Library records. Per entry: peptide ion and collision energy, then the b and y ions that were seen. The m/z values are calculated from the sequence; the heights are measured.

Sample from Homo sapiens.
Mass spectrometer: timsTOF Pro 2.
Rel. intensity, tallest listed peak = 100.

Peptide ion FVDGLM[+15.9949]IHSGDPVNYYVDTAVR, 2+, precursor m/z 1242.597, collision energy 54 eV
```text
1) x 679.3120 intensity 100 assignment b_6
2) x 792.3961 intensity 44 assignment b_7
3) x 823.4308 intensity 39 assignment y_7
4) x 929.4550 intensity 45 assignment b_8
5) x 986.4942 intensity 50 assignment y_8
6) x 1188.5354 intensity 17 assignment b_11
```

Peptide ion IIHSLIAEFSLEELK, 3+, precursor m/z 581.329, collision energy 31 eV
```text
1) x 389.2395 intensity 91 assignment y_3
2) x 451.2664 intensity 63 assignment b_4
3) x 564.3504 intensity 32 assignment b_5
4) x 631.3661 intensity 60 assignment y_5
5) x 646.3608 intensity 65 assignment y_11++
6) x 677.4344 intensity 41 assignment b_6
7) x 718.3981 intensity 100 assignment y_6
8) x 748.4716 intensity 47 assignment b_7
9) x 865.4666 intensity 56 assignment y_7
10) x 877.5142 intensity 41 assignment b_8
```

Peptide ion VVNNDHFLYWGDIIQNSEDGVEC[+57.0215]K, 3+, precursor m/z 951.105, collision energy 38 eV
```text
1) x 307.1435 intensity 100 assignment y_2
2) x 592.2759 intensity 41 assignment y_5
3) x 707.3029 intensity 26 assignment y_6
4) x 730.8333 intensity 55 assignment b_12++
5) x 875.3911 intensity 78 assignment y_15++
6) x 923.3775 intensity 50 assignment y_8
7) x 939.4683 intensity 98 assignment b_8
8) x 964.9681 intensity 53 assignment b_16++
9) x 1037.4204 intensity 70 assignment y_9
10) x 1102.5316 intensity 30 assignment b_9
11) x 1165.4790 intensity 39 assignment y_10
12) x 1278.5631 intensity 34 assignment y_11
13) x 1460.6593 intensity 12 assignment b_12
```

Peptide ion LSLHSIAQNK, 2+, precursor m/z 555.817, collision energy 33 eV
```text
1) x 261.1557 intensity 21 assignment y_2
2) x 451.2664 intensity 19 assignment b_4
3) x 460.2514 intensity 59 assignment y_4
4) x 538.2984 intensity 47 assignment b_5
5) x 573.3355 intensity 15 assignment y_5
6) x 651.3824 intensity 17 assignment b_6
7) x 660.3675 intensity 100 assignment y_6
8) x 722.4196 intensity 19 assignment b_7
9) x 797.4265 intensity 10 assignment y_7
10) x 850.4781 intensity 16 assignment b_8
11) x 910.5105 intensity 12 assignment y_8
12) x 964.5211 intensity 18 assignment b_9
13) x 997.5425 intensity 15 assignment y_9
```

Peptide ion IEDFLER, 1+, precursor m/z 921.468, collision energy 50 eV
```text
1) x 358.1609 intensity 98 assignment b_3
2) x 505.2293 intensity 100 assignment b_4
3) x 564.3140 intensity 65 assignment y_4
4) x 618.3134 intensity 83 assignment b_5
5) x 679.3409 intensity 79 assignment y_5
```

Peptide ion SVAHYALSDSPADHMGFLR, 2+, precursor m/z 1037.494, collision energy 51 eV
```text
1) x 395.2037 intensity 100 assignment b_4
2) x 558.2671 intensity 68 assignment b_5
3) x 629.3042 intensity 90 assignment b_6
4) x 742.3882 intensity 57 assignment b_7
5) x 760.3923 intensity 85 assignment y_6
6) x 875.4193 intensity 91 assignment y_7
7) x 946.4564 intensity 52 assignment y_8
8) x 1043.5092 intensity 66 assignment y_9
9) x 1314.5961 intensity 79 assignment b_13
10) x 1332.6001 intensity 37 assignment y_12
```

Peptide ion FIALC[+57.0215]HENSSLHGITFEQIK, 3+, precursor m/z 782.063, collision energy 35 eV
```text
1) x 332.1969 intensity 42 assignment b_3
2) x 445.2809 intensity 41 assignment b_4
3) x 705.3351 intensity 51 assignment b_12++
4) x 733.8459 intensity 100 assignment b_13++
5) x 742.3705 intensity 32 assignment b_6
6) x 765.4141 intensity 59 assignment y_6
7) x 790.3879 intensity 65 assignment b_14++
8) x 870.4392 intensity 40 assignment y_15++
9) x 878.4982 intensity 49 assignment y_7
10) x 935.5197 intensity 69 assignment y_8
11) x 950.4545 intensity 90 assignment y_16++
12) x 985.4560 intensity 11 assignment b_8
13) x 1042.5151 intensity 52 assignment y_18++
14) x 1042.9966 intensity 59 assignment b_18++
15) x 1072.5786 intensity 66 assignment y_9
16) x 1185.6626 intensity 44 assignment y_10
17) x 1272.6041 intensity 44 assignment b_11
```

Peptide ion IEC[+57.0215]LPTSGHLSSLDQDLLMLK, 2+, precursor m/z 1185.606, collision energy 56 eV
```text
1) x 403.1646 intensity 71 assignment b_3
2) x 504.3214 intensity 50 assignment y_4
3) x 613.3014 intensity 57 assignment b_5
4) x 617.4055 intensity 100 assignment y_5
5) x 860.4910 intensity 38 assignment y_7
6) x 975.5179 intensity 73 assignment y_8
7) x 995.4615 intensity 97 assignment b_9
8) x 1108.5455 intensity 65 assignment b_10
9) x 1195.5776 intensity 97 assignment b_11
10) x 1262.6660 intensity 81 assignment y_11
```

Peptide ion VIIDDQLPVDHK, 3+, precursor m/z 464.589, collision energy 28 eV
```text
1) x 213.1598 intensity 35 assignment b_2
2) x 284.1717 intensity 53 assignment y_2
3) x 326.2438 intensity 49 assignment b_3
4) x 399.1987 intensity 82 assignment y_3
5) x 441.2708 intensity 50 assignment b_4
6) x 498.2671 intensity 37 assignment y_4
7) x 556.2977 intensity 45 assignment b_5
8) x 590.3038 intensity 33 assignment y_10++
9) x 595.3198 intensity 100 assignment y_5
10) x 708.4039 intensity 41 assignment y_6
11) x 836.4625 intensity 54 assignment y_7
12) x 951.4894 intensity 30 assignment y_8
13) x 1066.5164 intensity 65 assignment y_9
```

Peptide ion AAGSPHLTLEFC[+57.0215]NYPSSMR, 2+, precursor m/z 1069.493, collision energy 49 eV
```text
1) x 306.1594 intensity 100 assignment y_2
2) x 384.1878 intensity 57 assignment b_5
3) x 521.2466 intensity 81 assignment b_6
4) x 577.2762 intensity 32 assignment y_5
5) x 634.3307 intensity 58 assignment b_7
6) x 735.3784 intensity 46 assignment b_8
7) x 740.3396 intensity 50 assignment y_6
8) x 854.3825 intensity 68 assignment y_7
9) x 977.5051 intensity 68 assignment b_10
10) x 1161.4816 intensity 42 assignment y_9
```

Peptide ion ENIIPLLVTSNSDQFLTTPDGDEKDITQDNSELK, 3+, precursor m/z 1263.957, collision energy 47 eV
```text
1) x 244.0928 intensity 100 assignment b_2
2) x 357.1768 intensity 87 assignment b_3
3) x 470.2609 intensity 25 assignment b_4
4) x 680.3978 intensity 46 assignment b_6
5) x 705.3414 intensity 37 assignment y_6
6) x 793.4818 intensity 25 assignment b_7
7) x 833.4000 intensity 43 assignment y_7
8) x 892.5502 intensity 9 assignment b_8
9) x 902.4158 intensity 60 assignment y_16++
10) x 934.4476 intensity 24 assignment y_8
11) x 952.9396 intensity 70 assignment y_17++
12) x 1003.4634 intensity 43 assignment y_18++
13) x 1060.0055 intensity 39 assignment y_19++
14) x 1162.5586 intensity 34 assignment y_10
15) x 1355.6200 intensity 28 assignment y_24++
16) x 1449.6598 intensity 15 assignment y_26++
```

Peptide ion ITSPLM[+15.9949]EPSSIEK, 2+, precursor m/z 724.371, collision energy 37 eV
```text
1) x 276.1554 intensity 36 assignment y_2
2) x 399.2238 intensity 69 assignment b_4
3) x 512.3079 intensity 52 assignment b_5
4) x 659.3433 intensity 28 assignment b_6
5) x 660.3563 intensity 91 assignment y_6
6) x 789.3989 intensity 100 assignment y_7
7) x 936.4343 intensity 47 assignment y_8
8) x 1049.5183 intensity 42 assignment y_9
9) x 1146.5710 intensity 10 assignment y_10
10) x 1233.6031 intensity 25 assignment y_11
```

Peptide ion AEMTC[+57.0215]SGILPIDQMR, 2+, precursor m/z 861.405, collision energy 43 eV
```text
1) x 332.1275 intensity 38 assignment b_3
2) x 433.1751 intensity 64 assignment b_4
3) x 434.2180 intensity 57 assignment y_3
4) x 549.2449 intensity 100 assignment y_4
5) x 737.2593 intensity 65 assignment b_7
6) x 759.3818 intensity 75 assignment y_6
7) x 850.3433 intensity 51 assignment b_8
8) x 872.4658 intensity 84 assignment y_7
9) x 985.5499 intensity 36 assignment y_8
10) x 1042.5714 intensity 67 assignment y_9
11) x 1129.6034 intensity 47 assignment y_10
12) x 1289.6340 intensity 35 assignment y_11
13) x 1390.6818 intensity 41 assignment y_12
```